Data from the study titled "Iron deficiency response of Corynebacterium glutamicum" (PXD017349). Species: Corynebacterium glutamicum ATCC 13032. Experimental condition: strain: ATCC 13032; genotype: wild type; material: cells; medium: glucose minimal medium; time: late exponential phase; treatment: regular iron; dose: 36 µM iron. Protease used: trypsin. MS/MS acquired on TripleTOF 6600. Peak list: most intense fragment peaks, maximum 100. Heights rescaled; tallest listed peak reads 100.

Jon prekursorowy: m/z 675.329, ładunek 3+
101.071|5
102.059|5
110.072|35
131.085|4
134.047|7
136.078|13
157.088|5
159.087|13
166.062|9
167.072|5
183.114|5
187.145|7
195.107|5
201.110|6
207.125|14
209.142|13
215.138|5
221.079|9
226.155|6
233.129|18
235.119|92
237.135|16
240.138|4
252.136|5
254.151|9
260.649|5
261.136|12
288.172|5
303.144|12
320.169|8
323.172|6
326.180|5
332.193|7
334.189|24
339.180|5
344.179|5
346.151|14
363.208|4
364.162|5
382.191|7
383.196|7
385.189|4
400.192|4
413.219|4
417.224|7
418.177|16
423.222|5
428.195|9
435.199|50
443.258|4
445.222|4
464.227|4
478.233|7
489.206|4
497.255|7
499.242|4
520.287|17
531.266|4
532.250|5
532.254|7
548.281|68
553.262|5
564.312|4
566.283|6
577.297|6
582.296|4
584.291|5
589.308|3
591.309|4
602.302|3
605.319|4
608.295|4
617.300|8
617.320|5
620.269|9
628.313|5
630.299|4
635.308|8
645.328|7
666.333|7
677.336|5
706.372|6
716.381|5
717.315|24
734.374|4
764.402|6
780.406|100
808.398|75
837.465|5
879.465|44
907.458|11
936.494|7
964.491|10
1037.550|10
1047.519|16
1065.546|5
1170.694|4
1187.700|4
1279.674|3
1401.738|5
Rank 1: YRDLPYVGTLEPHVYSD
Confidence: 0.99
Competing matches: n/a
Elemental formula: C93H134N22O29
Matched intensity: 50%
Bond coverage: 12 of 16
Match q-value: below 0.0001
Organism: Corynebacterium glutamicum
Observed mass: 2022.965 Da
Order not fixed by the main ion series: Y1-R2, L10-E11, H13-Y15
What each peak is:
* 110.072 = immonium H
* 134.047 = y1
* 136.078 = immonium Y
* 221.079 = y2
* 303.144 = b2-NH3
* 320.169 = b2
* 323.172 = b5++
* 334.189 = int. PHV
* 344.179 = int. TLE
* 346.151 = int. EPH-H2O
* 364.162 = int. EPH
* 418.177 = b3-NH3
* 435.199 = b3
* 520.287 = a4
* 531.266 = b4-NH3
* 548.281 = b4
* 620.269 = y5
* 628.313 = b5-NH3
* 645.328 = b5
* 717.315 = y6
* 780.406 = a6
* 808.398 = b6
* 907.458 = b7
* 936.494 = a8
* 964.491 = b8
* 1047.519 = b9-H2O
* 1065.546 = b9